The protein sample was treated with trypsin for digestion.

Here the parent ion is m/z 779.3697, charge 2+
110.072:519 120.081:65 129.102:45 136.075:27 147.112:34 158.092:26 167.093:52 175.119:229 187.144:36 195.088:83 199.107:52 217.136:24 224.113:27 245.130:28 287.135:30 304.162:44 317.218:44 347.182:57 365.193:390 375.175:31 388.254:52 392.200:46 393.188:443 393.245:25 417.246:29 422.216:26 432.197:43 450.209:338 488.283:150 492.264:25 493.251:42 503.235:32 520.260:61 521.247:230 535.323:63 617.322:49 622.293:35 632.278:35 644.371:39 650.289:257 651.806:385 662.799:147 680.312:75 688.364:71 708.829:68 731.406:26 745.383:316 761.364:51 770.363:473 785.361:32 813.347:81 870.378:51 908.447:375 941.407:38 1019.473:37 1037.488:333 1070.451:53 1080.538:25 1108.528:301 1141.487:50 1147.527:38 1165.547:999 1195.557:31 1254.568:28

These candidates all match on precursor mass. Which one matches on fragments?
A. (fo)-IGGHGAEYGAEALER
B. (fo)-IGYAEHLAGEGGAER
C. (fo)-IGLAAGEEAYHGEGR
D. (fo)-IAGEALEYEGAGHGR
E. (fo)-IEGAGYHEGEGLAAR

Option A.

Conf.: 0.85
Fragment matches:
y1	175.119
y2	304.162
y3	417.246
y4	488.283
y5	617.322
y6	688.364
y7	745.383
y8	908.447
y9	1037.488
y10	1108.528
y11	1165.547
y12++	651.806
y13++	680.312
y14++	708.829
b2	199.107
b4	393.188
b5	450.209
b6	521.247
b7	650.289
b8	813.347
b9	870.378
b10	941.407
b11	1070.451
b12	1141.487
b13	1254.568
y1-NH3	158.092
y2-NH3	287.135
y9-H2O	1019.473
y11-H2O	1147.527
b4-H2O	375.175
b5-H2O	432.197
b6-H2O	503.235
b7-H2O	632.278
a4	365.193
a5	422.216
a6	493.251
a7	622.293
a8	785.361
precursor-H2O++	770.363
int GH-CO	167.093
int GH	195.088
immonium H	110.072
immonium Y	136.075